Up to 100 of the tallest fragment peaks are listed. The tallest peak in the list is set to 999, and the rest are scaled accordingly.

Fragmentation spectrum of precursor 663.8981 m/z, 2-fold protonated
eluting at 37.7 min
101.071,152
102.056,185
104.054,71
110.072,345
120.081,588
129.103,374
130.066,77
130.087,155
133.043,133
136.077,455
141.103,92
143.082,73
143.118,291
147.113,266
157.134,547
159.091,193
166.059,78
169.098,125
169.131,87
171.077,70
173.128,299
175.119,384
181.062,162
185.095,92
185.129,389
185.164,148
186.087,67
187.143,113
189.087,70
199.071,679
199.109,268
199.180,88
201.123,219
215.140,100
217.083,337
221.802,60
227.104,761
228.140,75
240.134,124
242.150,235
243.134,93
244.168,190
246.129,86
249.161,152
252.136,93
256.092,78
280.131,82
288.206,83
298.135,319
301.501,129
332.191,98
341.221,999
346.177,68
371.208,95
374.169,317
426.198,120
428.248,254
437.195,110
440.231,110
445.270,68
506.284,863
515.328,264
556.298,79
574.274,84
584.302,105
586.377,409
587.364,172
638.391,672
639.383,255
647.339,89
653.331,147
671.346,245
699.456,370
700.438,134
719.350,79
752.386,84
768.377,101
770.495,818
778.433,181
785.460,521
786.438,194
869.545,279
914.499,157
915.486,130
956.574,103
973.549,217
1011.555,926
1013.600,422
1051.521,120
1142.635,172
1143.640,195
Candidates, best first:
  ALEGSVAIAGAVIR (0.99)
PTMs: none; Explained intensity: 28%; Stretches of unproven order: A1-L2, G10-V12
Fragment annotation: {"341.221": "int. GAVI", "770.495": "y_8", "157.134": "a_2", "1013.600": "y_11", "586.377": "y_6", "185.129": "b_2", "175.119": "y_1", "699.456": "y_7", "869.545": "y_9", "515.328": "y_5", "242.150": "int. IAG", "1143.640": "y_12 iso1", "102.056": "immonium E", "1142.635": "y_12", "956.574": "y_10", "288.206": "y_2"}

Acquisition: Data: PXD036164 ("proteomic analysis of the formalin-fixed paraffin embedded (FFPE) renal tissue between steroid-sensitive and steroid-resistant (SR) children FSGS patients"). Origin (species): Homo sapiens. Proteins were cut into peptides with trypsin. Instrument and fragmentation method: Q Exactive HF, HCD.